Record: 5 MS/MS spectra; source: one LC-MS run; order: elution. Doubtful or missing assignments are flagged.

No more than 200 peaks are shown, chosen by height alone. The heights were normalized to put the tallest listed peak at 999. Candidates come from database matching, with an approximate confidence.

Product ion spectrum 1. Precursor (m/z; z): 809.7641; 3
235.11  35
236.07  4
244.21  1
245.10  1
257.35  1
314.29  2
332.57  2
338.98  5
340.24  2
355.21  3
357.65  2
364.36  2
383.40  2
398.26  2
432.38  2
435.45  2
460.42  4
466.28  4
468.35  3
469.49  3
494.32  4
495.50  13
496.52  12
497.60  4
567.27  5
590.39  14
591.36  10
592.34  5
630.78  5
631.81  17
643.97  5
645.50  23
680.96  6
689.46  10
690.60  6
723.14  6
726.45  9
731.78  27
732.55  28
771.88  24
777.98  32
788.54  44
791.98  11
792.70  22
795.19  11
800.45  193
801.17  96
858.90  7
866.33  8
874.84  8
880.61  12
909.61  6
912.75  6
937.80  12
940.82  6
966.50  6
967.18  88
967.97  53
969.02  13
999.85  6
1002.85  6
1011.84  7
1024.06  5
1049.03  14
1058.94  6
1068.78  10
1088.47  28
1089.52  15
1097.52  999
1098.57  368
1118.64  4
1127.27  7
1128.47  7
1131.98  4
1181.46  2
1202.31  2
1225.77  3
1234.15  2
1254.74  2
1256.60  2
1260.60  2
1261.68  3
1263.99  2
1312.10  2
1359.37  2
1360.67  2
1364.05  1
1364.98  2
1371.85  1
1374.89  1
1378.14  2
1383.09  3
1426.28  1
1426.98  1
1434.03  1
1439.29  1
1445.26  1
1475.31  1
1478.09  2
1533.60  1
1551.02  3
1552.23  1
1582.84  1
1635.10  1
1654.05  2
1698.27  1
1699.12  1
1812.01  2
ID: PHPYPALTPEQKKELSDIAHR (prob. 0.60)
Ions assigned:
* 1097.52 = y19²⁺
* 235.11 = b2
* 1088.47 = y19-H2O²⁺

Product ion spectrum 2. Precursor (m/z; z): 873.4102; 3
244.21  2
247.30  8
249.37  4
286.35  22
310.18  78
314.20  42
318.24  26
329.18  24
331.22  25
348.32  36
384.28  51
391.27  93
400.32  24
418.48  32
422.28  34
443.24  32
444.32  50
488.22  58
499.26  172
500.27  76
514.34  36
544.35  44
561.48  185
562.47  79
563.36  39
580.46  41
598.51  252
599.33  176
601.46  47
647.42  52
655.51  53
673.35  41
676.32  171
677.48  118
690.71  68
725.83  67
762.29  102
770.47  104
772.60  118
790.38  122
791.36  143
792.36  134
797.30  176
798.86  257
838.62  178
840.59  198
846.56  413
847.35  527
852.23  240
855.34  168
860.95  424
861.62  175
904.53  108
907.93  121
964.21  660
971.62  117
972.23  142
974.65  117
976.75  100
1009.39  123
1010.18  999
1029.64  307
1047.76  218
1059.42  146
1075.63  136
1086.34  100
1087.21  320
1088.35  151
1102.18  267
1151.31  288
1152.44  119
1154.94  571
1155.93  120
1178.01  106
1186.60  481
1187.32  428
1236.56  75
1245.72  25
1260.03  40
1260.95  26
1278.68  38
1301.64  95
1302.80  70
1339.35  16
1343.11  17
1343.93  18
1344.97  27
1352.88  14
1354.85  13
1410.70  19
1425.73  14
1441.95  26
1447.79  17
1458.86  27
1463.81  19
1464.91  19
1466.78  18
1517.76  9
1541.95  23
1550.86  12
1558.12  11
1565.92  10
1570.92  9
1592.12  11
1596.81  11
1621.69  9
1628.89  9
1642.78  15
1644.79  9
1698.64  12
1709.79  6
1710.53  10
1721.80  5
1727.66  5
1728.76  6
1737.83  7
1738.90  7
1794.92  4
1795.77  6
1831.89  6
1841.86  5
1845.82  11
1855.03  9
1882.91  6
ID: VFAENMC(+57.02)GLSEDATM(+15.99)TKESAVIAK (prob. 0.99)
Order taken from the database: E4-N5, S10-S19, A20-V21, I22-A23
Ions assigned:
* 331.22 = y3
* 1596.81 = y15
* 798.86 = y15²⁺
* 855.34 = y16²⁺
* 964.21 = y18²⁺
* 1029.64 = y19²⁺
* 1151.31 = y21²⁺
* 1186.60 = y22²⁺
* 1260.03 = y23²⁺
* 840.59 = y23³⁺
* 318.24 = b3
* 561.48 = b5
* 852.23 = b7
* 1059.42 = b19²⁺
* 1236.56 = b23²⁺
* 314.20 = y3-NH3
* 1075.63 = y10-H2O
* 846.56 = y16-H2O²⁺
* 544.35 = b5-NH3
* 790.38 = y15-NH3²⁺ or y15-H2O²⁺
* 1178.01 = y22-NH3²⁺ or y22-H2O²⁺
* 562.47 = b5 isotope

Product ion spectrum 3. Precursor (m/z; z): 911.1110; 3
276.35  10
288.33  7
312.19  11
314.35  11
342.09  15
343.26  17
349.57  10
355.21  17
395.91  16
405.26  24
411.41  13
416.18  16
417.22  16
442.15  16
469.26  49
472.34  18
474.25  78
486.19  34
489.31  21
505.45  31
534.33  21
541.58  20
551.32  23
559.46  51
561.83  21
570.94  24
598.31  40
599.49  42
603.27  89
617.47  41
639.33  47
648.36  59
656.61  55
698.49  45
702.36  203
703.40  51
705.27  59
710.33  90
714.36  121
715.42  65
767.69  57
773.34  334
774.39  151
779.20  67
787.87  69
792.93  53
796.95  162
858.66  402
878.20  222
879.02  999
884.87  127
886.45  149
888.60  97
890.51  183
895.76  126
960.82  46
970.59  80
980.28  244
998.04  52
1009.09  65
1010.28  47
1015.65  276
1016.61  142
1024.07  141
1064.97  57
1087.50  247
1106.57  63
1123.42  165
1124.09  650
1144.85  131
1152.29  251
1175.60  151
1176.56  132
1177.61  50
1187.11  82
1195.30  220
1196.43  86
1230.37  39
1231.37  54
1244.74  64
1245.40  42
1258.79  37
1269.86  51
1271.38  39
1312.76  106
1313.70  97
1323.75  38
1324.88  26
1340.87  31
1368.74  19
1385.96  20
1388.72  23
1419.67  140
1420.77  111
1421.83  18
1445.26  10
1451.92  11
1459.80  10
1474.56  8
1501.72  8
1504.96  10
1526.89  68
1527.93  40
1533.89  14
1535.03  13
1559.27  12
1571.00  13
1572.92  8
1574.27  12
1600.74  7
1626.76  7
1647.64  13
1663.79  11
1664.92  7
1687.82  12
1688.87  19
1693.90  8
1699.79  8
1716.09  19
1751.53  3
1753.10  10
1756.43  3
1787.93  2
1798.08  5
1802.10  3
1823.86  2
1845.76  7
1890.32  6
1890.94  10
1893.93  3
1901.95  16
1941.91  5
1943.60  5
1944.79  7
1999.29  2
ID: SGVVTDGVKHSMNPFC(+57.02)EIAVEEAVR (prob. 0.99)
Order taken from the database: S1-V3, G7-V8, K9-S11, E22-R25
Ions assigned:
* 474.25 = y4
* 603.27 = y5
* 702.36 = y6
* 773.34 = y7
* 886.45 = y8
* 1175.60 = y10
* 1419.67 = y12
* 710.33 = y12²⁺
* 767.69 = y13²⁺
* 1009.09 = y17²⁺
* 1087.50 = y19²⁺
* 1144.85 = y20²⁺
* 1195.30 = y21²⁺
* 1244.74 = y22²⁺
* 534.33 = b11²⁺
* 1312.76 = b13
* 705.27 = b14²⁺
* 779.20 = b15²⁺
* 858.66 = b16²⁺
* 1064.97 = b20²⁺
* 598.31 = b7-H2O
* 980.28 = b18²⁺ or b10
* 1015.65 = y9 or b19²⁺
* 703.40 = y6 isotope
* 774.39 = y7 isotope
* 1176.56 = y10 isotope
* 1313.70 = b13 isotope
* 1420.77 = y12 isotope

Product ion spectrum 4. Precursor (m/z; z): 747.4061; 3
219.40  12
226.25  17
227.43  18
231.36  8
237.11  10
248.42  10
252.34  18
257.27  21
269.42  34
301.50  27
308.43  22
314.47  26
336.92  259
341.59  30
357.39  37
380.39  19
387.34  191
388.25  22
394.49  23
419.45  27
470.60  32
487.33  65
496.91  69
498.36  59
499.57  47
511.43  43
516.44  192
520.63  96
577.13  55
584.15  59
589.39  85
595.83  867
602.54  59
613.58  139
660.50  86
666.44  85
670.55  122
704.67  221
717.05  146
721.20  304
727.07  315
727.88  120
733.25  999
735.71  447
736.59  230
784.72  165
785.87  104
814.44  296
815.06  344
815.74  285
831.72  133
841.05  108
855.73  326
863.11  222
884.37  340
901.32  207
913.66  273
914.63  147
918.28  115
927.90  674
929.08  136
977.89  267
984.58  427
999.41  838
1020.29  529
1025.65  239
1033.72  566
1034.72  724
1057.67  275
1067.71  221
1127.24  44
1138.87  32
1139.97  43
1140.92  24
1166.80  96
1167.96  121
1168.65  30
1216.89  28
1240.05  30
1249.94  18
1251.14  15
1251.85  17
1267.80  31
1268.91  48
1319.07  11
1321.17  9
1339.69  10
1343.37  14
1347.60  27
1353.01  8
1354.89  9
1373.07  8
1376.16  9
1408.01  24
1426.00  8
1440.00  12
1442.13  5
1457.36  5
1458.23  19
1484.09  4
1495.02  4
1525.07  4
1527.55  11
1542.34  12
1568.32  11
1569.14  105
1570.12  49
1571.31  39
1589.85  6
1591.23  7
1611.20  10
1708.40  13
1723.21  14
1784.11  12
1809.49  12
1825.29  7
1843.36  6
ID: ILTERGYSFVTTAEREIVR (prob. 0.99)
Order taken from the database: I1-R5, S8-F9, T12-E14, I17-V18
Ions assigned:
* 387.34 = y3
* 516.44 = y4
* 336.92 = y5²⁺
* 487.33 = y8²⁺
* 704.67 = y12²⁺
* 814.44 = y14²⁺
* 613.58 = b5
* 670.55 = b6
* 1067.71 = b9
* 1166.80 = b10
* 584.15 = b10²⁺
* 1267.80 = b11
* 784.72 = b14²⁺
* 863.11 = b15²⁺
* 927.90 = b16²⁺
* 1033.72 = b18²⁺
* 257.27 = y2-NH3
* 498.36 = y4-H2O
* 388.25 = y3 isotope

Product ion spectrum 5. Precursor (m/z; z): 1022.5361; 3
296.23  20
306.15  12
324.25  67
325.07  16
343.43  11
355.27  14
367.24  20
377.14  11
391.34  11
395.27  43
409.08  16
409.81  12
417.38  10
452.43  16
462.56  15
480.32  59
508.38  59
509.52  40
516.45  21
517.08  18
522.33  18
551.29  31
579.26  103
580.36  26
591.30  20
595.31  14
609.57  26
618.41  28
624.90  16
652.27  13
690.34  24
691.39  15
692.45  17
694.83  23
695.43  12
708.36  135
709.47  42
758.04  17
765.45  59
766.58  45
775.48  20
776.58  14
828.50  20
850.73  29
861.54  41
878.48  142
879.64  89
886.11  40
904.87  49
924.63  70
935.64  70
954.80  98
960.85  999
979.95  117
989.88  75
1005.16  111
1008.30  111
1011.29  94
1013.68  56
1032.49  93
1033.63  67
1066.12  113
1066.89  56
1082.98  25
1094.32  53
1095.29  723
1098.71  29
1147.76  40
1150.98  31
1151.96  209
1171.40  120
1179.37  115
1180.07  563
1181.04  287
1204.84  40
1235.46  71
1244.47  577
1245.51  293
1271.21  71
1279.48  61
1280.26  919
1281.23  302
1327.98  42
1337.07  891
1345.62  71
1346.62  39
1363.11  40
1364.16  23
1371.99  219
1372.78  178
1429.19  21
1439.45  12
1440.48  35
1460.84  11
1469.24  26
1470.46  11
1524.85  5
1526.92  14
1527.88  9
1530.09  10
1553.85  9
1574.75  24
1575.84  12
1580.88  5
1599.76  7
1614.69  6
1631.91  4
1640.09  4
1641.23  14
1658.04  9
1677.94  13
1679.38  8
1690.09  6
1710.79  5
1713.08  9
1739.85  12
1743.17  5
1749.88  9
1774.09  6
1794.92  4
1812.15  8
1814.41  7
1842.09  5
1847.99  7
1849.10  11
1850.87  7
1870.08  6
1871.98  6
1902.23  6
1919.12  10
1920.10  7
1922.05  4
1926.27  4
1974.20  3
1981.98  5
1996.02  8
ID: VSHALAEGLGVIAC(+57.02)IGEKLDEREAGITEK (prob. 0.99)
Order taken from the database: V1-S2, V11-A13, C14-I15, G16-E17, K18-D20, E21-E23, A24-K29
Ions assigned:
* 618.41 = y6
* 1032.49 = y9
* 694.83 = y12²⁺
* 1574.75 = y14
* 924.63 = y16²⁺
* 1066.12 = y19²⁺
* 1180.07 = y22²⁺
* 1244.47 = y23²⁺
* 1371.99 = y26²⁺
* 1440.48 = y27²⁺
* 960.85 = y27³⁺
* 324.25 = b3
* 395.27 = b4
* 508.38 = b5
* 579.26 = b6
* 708.36 = b7
* 765.45 = b8
* 878.48 = b9
* 935.64 = b10
* 1171.40 = y22-NH3²⁺
* 1151.96 = b22-NH3²⁺
* 296.23 = a3
* 367.24 = a4
* 480.32 = a5
* 551.29 = a6
* 580.36 = b6 isotope
* 709.47 = b7 isotope
* 879.64 = b9 isotope
* 1033.63 = y9 isotope
* 1575.84 = y14 isotope

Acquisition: The runs appear to be MaxQuant result tables from an Orbitrap Elite acquisition labelled 'Sol', possibly a soluble fraction, numbered 2 to 6. enzyme=trypsin. Fragments were measured at unit resolution, so match them within 0.5 m/z.